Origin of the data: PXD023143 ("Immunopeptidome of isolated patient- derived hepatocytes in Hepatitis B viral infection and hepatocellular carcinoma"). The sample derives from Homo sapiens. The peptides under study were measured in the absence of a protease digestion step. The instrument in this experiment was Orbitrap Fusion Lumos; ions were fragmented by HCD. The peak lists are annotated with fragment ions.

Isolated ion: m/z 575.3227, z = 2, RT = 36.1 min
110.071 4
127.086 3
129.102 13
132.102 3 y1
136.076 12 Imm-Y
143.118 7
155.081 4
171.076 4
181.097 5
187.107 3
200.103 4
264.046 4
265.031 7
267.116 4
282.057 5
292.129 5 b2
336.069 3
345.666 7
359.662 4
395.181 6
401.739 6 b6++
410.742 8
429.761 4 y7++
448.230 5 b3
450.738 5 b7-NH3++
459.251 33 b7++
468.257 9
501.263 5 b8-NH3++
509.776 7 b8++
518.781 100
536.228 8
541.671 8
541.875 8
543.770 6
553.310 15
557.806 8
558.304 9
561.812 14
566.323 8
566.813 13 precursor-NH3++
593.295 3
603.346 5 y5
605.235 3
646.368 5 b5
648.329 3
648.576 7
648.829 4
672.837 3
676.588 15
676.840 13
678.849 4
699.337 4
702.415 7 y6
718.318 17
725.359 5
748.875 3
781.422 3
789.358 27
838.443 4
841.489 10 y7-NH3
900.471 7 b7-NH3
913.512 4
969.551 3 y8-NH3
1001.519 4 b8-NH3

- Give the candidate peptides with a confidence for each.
  YQRVVRDTI 99%

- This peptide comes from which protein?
  S-adenosylmethionine synthase isoform type-1 (MAT1A, Q00266), residues 79 to 87.